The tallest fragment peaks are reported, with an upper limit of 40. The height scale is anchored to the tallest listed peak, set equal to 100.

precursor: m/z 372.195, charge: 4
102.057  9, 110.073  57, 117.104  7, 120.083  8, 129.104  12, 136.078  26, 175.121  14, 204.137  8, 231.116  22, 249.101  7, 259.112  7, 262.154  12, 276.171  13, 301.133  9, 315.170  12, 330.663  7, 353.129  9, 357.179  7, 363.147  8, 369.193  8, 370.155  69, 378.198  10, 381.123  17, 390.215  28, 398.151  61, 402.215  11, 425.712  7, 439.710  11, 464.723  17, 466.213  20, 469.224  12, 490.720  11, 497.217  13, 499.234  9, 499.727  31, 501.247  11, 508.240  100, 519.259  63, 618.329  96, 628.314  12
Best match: [-17.0265]-QHNIQHHYLQGK (90%)
Modified residues: cyclisation to pyroglutamate on the N-terminus
Measured neutral mass: 1484.751 Da
Residues the ladder does not order: Q1-H2, I4-H7, Y8-Q10, G11-K12
Annotation:
102.057  9 [unassigned], 110.073  57 [immonium H], 117.104  7 [unassigned], 120.083  8 [unassigned], 129.104  12 [unassigned], 136.078  26 [immonium Y], 175.121  14 [unassigned], 204.137  8 [y2], 231.116  22 [unassigned], 249.101  7 [b2], 259.112  7 [unassigned], 262.154  12 [unassigned], 276.171  13 [unassigned], 301.133  9 [unassigned], 315.170  12 [y3-NH3], 330.663  7 [unassigned], 353.129  9 [unassigned], 357.179  7 [unassigned], 363.147  8 [b3], 369.193  8 [unassigned], 370.155  69 [unassigned], 378.198  10 [unassigned], 381.123  17 [unassigned], 390.215  28 [unassigned], 398.151  61 [unassigned], 402.215  11 [unassigned], 425.712  7 [unassigned], 439.710  11 [b7^2], 464.723  17 [unassigned], 466.213  20 [unassigned], 469.224  12 [unassigned], 490.720  11 [unassigned], 497.217  13 [unassigned], 499.234  9 [unassigned], 499.727  31 [unassigned], 501.247  11 [unassigned], 508.240  100 [unassigned], 519.259  63 [unassigned], 618.329  96 [unassigned], 628.314  12 [unassigned]

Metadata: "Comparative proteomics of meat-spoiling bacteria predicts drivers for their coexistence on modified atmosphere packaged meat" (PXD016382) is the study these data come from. Conditions of this sample: material: bacterial cells; medium: meat simulation medium; time: exponential growth phase. Protein digestion was performed with trypsin. Spectra were acquired by HCD fragmentation; the instrument was Q Exactive HF-X.